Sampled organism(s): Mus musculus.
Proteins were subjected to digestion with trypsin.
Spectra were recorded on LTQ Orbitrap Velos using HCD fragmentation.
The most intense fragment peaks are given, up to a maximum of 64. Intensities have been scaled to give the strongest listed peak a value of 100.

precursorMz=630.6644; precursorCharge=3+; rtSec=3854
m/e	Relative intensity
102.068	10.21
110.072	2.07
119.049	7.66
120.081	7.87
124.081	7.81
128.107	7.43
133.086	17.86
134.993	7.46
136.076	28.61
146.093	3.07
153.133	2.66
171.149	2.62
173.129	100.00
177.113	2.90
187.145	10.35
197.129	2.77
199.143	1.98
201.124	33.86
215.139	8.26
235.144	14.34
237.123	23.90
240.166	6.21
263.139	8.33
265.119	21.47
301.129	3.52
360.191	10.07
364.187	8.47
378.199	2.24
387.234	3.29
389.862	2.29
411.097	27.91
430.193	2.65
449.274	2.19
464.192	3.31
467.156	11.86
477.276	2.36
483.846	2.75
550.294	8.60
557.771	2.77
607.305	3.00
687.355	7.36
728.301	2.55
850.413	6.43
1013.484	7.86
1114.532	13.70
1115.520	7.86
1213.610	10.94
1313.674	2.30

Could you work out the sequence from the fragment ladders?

Precursor record: m/z 630.6644 | charge 3+ | neutral mass 1888.971 Da.

Reading from the C-terminal end, the y series starts at water plus a proton (19.018):
y1 153.133: +134.115 = K(+6.02)
y2 240.166: +87.033 = S
y3 387.234: +147.068 = F
y4 550.294: +163.060 = Y
y5 687.355: +137.061 = H
y6 850.413: +163.058 = Y
y7 1013.484: +163.071 = Y
y8 1114.532: +101.048 = T
y9 1213.610: +99.078 = V
Going from the last y ion to the whole peptide (MH+): 676.37 = a stretch that the mass alone does not identify

Sequence with mass gaps: <gap 676.37>VTYYHYFSK[+6.0201].

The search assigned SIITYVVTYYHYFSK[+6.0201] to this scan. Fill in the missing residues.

SIITYV weighs 676.380, for the gap of 676.37.
Total: 1888.971 Da calculated, 1888.971 Da from the precursor.

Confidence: near certain, 99%
Fragment annotation: y1 153.133, y2 240.166, y3 387.234, y4 550.294, y5 687.355, y6 850.413, y7 1013.484, y8 1114.532, y8²⁺ 557.771, y9 1213.610, y9²⁺ 607.305, b2 201.124, a2 173.129, internal-VV-CO 171.149, internal-IT-CO 187.145, internal-IT-H2O 197.129, internal-VV 199.143, internal-IT 215.139, internal-YV-CO 235.144, internal-TY-CO 237.123, internal-YV 263.139, internal-TY 265.119, internal-YH 301.129, internal-TYV 364.187, internal-YYH 464.192, imm(H) 110.072, imm(F) 120.081, imm(Y) 136.076